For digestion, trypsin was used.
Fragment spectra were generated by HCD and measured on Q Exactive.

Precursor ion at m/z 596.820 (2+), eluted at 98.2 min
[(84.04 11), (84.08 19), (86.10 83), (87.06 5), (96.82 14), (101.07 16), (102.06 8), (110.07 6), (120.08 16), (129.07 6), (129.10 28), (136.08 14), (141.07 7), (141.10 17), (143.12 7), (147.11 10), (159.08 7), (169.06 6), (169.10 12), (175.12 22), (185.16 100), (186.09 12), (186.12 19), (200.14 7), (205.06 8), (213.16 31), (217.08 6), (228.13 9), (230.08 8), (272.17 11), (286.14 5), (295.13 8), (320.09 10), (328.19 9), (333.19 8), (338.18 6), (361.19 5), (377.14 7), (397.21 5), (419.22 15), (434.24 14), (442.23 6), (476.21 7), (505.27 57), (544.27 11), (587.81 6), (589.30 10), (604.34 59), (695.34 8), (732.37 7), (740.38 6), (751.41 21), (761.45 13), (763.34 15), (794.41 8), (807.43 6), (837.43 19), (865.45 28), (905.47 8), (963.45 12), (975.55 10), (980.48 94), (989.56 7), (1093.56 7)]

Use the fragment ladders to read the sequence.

The precursor sits at m/z 596.820 with charge 2+, so the neutral mass is 1191.625 Da.

Here is the y series, read from the C-terminus and starting from water plus a proton (19.018):
y1 175.12: +156.10 = R
y3 333.19: +158.07 = tentatively A + S, or G + T, order unknown
y4 434.24: +101.05 = T
y5 505.27: +71.03 = A
y6 604.34: +99.07 = V
y7 751.41: +147.07 = F
y8 865.45: +114.04 = N
y9 980.48: +115.03 = D
y10 1093.56: +113.08 = L/I
Step from the final y ion to the whole peptide (MH+): 99.07 = V

b series, N-terminal end first, starting from the mass of a proton (1.007):
b2 213.16: +212.15 = tentatively L/I + V, order unknown
b3 328.19: +115.03 = D
b4 442.23: +114.04 = N
b5 589.30: +147.07 = F

Sequence with mass gaps: VLDNFVAT[158.07 Da]R. Read L as L or I.

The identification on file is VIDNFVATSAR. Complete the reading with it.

158.07 Da is SA, whose residues add up to 158.069.
Whole peptide: calculated 1191.625 Da, measured 1191.625.

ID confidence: 0.99
Fragment matches:
y_1+ 175.12
y_3+ 333.19
y_4+ 434.24
y_5+ 505.27
y_6+ 604.34
y_7+ 751.41
y_8+ 865.45
y_9+ 980.48
y_10+ 1093.56
b_2+ 213.16
b_3+ 328.19
b_4+ 442.23
b_5+ 589.30
y_9-NH3+ 963.45
a_2+ 185.16
precursor-H2O++ 587.81
SA-H2O internal 141.07
SA internal 159.08
DN internal 230.08
NFV internal 361.19
DNF internal 377.14
DNFV internal 476.21
L/I immonium 86.10
N immonium 87.06
F immonium 120.08